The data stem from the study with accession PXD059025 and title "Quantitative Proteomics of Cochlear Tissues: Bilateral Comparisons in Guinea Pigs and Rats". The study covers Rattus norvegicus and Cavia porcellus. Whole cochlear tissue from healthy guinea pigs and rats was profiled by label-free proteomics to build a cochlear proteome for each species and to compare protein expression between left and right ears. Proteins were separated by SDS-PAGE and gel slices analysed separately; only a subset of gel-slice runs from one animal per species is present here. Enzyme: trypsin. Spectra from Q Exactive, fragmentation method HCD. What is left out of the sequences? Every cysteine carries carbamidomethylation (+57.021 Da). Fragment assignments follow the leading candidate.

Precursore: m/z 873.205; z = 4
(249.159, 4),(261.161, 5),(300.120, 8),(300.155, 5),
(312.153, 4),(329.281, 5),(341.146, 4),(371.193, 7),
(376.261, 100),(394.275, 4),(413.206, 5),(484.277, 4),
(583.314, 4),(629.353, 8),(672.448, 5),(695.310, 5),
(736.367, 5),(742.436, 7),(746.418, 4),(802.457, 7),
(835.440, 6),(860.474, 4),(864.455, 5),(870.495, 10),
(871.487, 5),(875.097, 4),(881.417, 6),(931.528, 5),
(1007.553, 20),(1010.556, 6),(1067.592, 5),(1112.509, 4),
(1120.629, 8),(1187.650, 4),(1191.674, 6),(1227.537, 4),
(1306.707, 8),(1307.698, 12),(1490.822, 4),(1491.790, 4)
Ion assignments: y5 = 629.353, y6 = 742.436, y7 = 870.495, y8 = 1007.553, y9 = 1120.629, y10 = 1191.674, y11 = 1306.707, y13 = 1490.822, y14++ = 802.457, y18++ = 1010.556, b3-H2O = 312.153, b4-H2O = 413.206, internal-AID = 300.155, internal-AIDA = 371.193
Ranked matches:
  DTLTEEETQFYISETVLAIDAIHQLGFIHR 90%
Modifications: none
Molecular formula: C157H241N39O51
Bonds covered: 10 of 29
Source protein: non-specific serine/threonine protein kinase (Stk38l, A0ABK0LVI7)
Organism: Rattus norvegicus
Neutral mass: 3488.791 Da
Stretches of unproven order: D1-I12, S13-V16, A18-I19, G26-R30